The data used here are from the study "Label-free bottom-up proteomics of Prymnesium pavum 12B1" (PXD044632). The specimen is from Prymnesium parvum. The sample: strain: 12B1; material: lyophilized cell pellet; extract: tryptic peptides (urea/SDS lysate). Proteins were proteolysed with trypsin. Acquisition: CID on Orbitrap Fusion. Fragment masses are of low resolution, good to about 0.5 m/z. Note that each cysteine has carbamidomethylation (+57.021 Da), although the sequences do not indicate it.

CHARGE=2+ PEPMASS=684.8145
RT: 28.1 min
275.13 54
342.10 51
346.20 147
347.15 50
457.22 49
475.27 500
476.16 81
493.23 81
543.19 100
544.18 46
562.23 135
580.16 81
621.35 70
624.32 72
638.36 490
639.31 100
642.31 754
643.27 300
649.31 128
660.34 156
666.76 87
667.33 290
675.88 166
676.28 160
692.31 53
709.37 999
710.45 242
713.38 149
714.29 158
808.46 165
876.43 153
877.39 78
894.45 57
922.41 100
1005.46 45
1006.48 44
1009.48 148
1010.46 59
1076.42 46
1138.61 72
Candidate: ETESNVAYEAQK - high, 99%
Chemical formula: C57H89N15O24
Matched intensity: 81%
Bonds covered: 9 of 11
Protein: Inositol 1,4,5-trisphosphate receptor (AB1Y20_010572, A0AB34IS99)
Protein's organism: Prymnesium parvum
Order not fixed by the main ion series: E1-T2, Q11-K12
Labelled peaks:
y2 275.13
b3-H2O 342.10
y3 346.20
y4-H2O 457.22
y4 475.27
y4 isotope 476.16
b5-H2O 543.19
y5-NH3 621.35
y5 638.36
y5 isotope 639.31
b6-H2O 642.31
b6-H2O isotope 643.27
b6 660.34
p-H2O^2+ 675.88
y6-NH3 692.31
y6 709.37
y6 isotope 710.45
b7-H2O 713.38
b7-NH3 714.29
y7 808.46
b8-H2O 876.43
b8 894.45
y8 922.41
b9-H2O 1005.46
y9 1009.48
y9 isotope 1010.46
b10-H2O 1076.42
y10 1138.61